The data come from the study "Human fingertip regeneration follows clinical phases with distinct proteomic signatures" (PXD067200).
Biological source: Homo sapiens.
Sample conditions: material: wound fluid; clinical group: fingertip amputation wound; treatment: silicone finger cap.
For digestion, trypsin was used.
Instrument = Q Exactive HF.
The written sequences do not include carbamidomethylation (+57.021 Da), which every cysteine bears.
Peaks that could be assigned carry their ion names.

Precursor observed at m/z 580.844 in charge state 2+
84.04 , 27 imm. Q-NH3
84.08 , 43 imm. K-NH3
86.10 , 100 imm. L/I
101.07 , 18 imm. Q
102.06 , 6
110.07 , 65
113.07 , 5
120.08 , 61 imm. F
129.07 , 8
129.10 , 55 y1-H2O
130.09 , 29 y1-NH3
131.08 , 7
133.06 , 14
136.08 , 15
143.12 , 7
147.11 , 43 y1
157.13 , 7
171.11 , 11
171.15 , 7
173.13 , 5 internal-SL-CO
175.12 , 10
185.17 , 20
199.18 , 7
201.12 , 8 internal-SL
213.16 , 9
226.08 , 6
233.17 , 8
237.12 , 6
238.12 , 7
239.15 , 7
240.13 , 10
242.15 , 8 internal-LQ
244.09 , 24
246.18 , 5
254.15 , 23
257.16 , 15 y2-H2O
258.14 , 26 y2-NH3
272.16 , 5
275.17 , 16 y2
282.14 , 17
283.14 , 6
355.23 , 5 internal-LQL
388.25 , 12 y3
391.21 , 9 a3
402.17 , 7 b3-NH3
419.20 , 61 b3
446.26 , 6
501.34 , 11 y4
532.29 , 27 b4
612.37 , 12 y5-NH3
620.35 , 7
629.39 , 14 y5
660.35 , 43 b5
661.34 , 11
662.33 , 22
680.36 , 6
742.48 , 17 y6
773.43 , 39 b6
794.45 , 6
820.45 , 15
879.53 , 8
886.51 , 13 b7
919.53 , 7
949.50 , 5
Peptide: [+27.9949]-RFSLQLIQK
Conf.: outside chance, 35%
Other possibilities: [+27.9949]-RFLSQLIQK [outside chance, 25%]; RFLS[+27.9949]QLIQK [outside chance, 10%]
Measured neutral mass: 1159.673 Da